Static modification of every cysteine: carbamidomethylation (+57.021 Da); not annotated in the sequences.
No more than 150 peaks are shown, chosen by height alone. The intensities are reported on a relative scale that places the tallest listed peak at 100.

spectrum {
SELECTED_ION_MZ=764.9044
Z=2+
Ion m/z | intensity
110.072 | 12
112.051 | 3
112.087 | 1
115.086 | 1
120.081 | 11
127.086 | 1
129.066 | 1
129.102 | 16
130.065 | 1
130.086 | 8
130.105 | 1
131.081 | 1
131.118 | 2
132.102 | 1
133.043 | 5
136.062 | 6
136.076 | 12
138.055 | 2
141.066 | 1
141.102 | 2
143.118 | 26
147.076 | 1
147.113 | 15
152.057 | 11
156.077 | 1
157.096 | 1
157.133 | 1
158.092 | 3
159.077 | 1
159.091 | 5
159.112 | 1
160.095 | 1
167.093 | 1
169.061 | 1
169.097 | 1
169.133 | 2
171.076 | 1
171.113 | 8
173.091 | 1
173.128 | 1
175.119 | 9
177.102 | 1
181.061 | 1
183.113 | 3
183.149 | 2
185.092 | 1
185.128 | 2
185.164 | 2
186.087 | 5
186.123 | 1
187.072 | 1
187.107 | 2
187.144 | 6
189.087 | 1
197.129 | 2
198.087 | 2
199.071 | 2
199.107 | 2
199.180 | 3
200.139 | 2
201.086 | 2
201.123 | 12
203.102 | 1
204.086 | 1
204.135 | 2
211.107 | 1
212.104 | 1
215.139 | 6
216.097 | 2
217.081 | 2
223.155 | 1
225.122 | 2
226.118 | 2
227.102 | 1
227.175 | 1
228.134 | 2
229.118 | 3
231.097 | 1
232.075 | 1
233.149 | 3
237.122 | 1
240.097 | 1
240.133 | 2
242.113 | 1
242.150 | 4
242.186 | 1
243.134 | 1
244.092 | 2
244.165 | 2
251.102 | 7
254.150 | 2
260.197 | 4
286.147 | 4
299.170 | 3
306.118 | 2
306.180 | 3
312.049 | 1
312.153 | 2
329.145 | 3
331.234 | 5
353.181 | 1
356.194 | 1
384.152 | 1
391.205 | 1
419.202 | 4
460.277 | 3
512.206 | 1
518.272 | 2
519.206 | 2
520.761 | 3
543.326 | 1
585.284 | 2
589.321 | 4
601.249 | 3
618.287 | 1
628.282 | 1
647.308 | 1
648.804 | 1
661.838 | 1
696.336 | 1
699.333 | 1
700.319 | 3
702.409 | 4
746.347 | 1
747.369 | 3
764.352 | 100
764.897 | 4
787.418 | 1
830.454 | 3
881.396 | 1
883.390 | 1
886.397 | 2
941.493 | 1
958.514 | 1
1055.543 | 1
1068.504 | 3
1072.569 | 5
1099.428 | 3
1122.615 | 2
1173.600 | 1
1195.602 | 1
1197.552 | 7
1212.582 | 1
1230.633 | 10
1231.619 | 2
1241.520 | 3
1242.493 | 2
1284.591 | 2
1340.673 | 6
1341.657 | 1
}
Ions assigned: 147.113 = y1, 260.197 = y2, 331.234 = y3, 460.277 = y4, 589.321 = y5, 702.409 = y6, 830.454 = y7, 958.514 = y8, 1072.569 = y9, 1173.600 = y10, 1230.633 = y11, 171.113 = b2, 299.170 = b3, 356.194 = b4, 699.333 = b7, 129.102 = y1-H2O, 130.086 = y1-NH3, 242.186 = y2-H2O, 941.493 = y8-NH3, 1055.543 = y9-NH3, 1340.673 = y12-H2O, 1341.657 = y12-NH3, 143.118 = a2, 764.897 = precursor++, 130.105 = y1-H2O M+1
Match: GLQGTNQQLEEALK
Estimated confidence: near certain
Competing matches: -
Calculated monoisotopic mass: 1527.7893 Da
Precursor error: +3.2 ppm
Share of listed intensity explained: 25%
Backbone bonds with an ion: 12 of 13
Species: Mus musculus
Neutral mass: 1527.794 Da

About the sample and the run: The sample was sourced from Mus musculus. The sample: strain: NOD; material: pancreatic islets. enzyme=trypsin. Which instrument? timsTOF. Fragment peaks have been charge-reduced to 1+ wherever their charge could be determined.